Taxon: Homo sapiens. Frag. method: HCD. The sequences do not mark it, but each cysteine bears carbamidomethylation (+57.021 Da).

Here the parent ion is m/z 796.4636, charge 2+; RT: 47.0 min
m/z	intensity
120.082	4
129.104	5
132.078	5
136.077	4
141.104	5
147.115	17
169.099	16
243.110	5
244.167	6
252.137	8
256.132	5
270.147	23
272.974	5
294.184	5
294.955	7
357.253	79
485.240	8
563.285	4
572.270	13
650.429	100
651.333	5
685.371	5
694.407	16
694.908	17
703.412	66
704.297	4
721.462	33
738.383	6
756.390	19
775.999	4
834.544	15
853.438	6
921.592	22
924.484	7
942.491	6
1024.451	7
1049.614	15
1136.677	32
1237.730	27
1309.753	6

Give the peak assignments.
147.115 = y(1) | 357.253 = y(3) | 650.429 = y(6) | 721.462 = y(7) | 834.544 = y(8) | 921.592 = y(9) | 1136.677 = y(11) | 1237.730 = y(12) | 703.412 = y(14)²⁺ | 942.491 = b(10) | 129.104 = y(1)-H2O | 694.407 = y(14)-H2O²⁺ | 694.908 = y(14)-NH3²⁺ | 169.099 = b(2)-H2O | 853.438 = b(9)-H2O | 924.484 = b(10)-H2O | 252.137 = int. PAT-H2O | 256.132 = int. SPA | 270.147 = int. PAT | 294.184 = int. PPV | 485.240 = int. PATSQ | 572.270 = int. PATSQS

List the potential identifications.
VSPATSQSIAPPVPLK
Certainty: 99%

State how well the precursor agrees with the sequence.
That is an error of +9.1 ppm, since the calculated m/z is 796.4563.

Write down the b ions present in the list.
b10.